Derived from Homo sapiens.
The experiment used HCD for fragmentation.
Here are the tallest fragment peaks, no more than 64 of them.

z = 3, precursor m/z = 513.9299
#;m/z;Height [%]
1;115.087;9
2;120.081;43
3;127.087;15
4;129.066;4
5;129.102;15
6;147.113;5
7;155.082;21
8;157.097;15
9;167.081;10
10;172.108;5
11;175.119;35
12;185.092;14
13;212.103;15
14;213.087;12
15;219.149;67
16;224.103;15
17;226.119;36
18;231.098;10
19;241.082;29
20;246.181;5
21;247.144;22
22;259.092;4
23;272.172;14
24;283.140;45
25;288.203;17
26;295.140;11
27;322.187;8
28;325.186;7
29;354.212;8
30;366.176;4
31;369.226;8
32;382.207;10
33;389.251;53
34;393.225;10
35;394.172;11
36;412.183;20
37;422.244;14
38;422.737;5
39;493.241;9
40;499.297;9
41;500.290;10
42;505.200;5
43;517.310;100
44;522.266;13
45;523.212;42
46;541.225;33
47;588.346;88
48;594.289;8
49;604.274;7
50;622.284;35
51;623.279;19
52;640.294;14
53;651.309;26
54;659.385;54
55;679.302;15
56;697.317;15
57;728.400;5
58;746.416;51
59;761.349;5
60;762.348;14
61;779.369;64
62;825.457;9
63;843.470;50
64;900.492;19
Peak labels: 517.310 is y4, 588.346 is y5, 659.385 is y6, 389.251 is y3, 746.416 is y7, 843.470 is y8, 283.140 is int(GPQ), 523.212 is b5-H2O, 226.119 is int(PQ), 175.119 is y1, 622.284 is b6-H2O, 541.225 is b5, 241.082 is b2-H2O, 155.082 is int(GP), 412.183 is int(EGPQ), 900.492 is y9, 288.203 is y2, 127.087 is int(GP-CO), 129.102 is int(VG-CO), 157.097 is int(VG), 697.317 is b7, 679.302 is b7-H2O, 640.294 is b6, 185.092 is int(PS), 382.207 is int(GPQV), 167.081 is int(PS-H2O), 231.098 is a2, 499.297 is y4-H2O, 825.457 is y8-H2O, 325.186 is int(PQV), 728.400 is y7-H2O, 259.092 is b2
Peptide call: EEGPQVGPSAAQTLR
Probability: 99%
Modifications: none
Calculated mass: 1538.7689 Da
Precursor error: -0.7 ppm
Share of listed intensity explained: 66%
Cleavages seen: 11 of 14
Protein's organism: Homo sapiens
Measured neutral mass: 1538.768 Da